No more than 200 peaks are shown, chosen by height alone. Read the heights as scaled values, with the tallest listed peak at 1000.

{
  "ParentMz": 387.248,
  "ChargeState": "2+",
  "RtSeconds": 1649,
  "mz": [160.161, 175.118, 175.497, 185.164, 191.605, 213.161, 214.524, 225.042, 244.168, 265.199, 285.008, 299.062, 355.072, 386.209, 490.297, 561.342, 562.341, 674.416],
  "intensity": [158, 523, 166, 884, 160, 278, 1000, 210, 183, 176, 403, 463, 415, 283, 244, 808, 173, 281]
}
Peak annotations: y1 175.118; a2 185.164; b2 213.161; y4 490.297; y5 561.342; y5 isotope 562.341; y6 674.416
Sequences that fit:
  VLATLTR (secure, 99%)
Formula: C34H64N10O10
Calculated monoisotopic mass: 772.4807 Da
Matched intensity: 47%
Order not shown by the fragments: T4-T6

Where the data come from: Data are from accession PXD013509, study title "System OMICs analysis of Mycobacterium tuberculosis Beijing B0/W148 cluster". Species sampled: Mycobacterium tuberculosis. Conditions of this sample: material: cells; medium: Middlebrook 7H9 with OADC; extract: whole-cell lysate, in-gel trypsin digest. Enzymatic digestion was performed using trypsin. The measurements were made on Q Exactive.